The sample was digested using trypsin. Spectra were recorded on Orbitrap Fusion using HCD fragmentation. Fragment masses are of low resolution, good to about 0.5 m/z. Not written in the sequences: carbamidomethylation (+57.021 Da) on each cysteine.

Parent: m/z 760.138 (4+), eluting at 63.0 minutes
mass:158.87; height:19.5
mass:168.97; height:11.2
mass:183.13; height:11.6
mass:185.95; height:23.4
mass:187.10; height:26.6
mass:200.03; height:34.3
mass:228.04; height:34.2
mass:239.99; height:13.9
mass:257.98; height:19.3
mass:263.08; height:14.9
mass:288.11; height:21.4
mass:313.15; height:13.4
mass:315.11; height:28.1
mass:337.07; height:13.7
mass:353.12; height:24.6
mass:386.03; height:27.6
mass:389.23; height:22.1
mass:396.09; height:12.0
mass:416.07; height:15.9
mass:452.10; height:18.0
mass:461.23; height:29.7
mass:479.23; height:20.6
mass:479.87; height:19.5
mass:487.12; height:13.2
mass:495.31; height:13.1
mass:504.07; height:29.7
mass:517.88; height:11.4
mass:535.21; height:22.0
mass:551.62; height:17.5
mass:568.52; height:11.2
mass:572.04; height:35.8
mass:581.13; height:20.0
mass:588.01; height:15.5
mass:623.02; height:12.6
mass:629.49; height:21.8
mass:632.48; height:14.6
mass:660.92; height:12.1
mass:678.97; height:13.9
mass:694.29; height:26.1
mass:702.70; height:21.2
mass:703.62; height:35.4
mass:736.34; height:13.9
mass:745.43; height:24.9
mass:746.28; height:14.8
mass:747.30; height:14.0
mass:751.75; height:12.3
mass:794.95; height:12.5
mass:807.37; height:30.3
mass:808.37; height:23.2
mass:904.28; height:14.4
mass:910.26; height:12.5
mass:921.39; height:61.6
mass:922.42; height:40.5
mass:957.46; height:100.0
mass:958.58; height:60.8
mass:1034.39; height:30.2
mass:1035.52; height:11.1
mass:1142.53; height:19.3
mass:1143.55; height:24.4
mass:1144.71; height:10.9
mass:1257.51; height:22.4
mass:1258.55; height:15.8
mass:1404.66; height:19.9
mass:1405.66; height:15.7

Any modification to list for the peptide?
No modifications to list.

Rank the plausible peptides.
#1 LNIGHSNANITGEQALFDGQPDLKDRIT, secure, 99%

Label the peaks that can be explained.
200.03 [a2]; 228.04 [b2]; 313.15 [a3]; 389.23 [y3]; 461.23 [b9 2+]; 479.23 [y8 2+]; 504.07 [y4]; 517.88 [b10 2+]; 535.21 [b5]; 572.04 [y10 2+]; 736.34 [b7]; 745.43 [y6]; 746.28 [y6 isotope]; 751.75 [b15-H2O 2+]; 794.95 [y14 2+]; 807.37 [b8]; 921.39 [b9]; 922.42 [b9 isotope]; 957.46 [y8]; 958.58 [y8 isotope]; 1034.39 [b10]; 1035.52 [b10 isotope]; 1142.53 [y10]; 1257.51 [y11]; 1258.55 [y11 isotope]; 1404.66 [y12]

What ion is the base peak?
That peak, m/z 957.46, is y8: the last 8 residues (PDLKDRIT), charge 1+.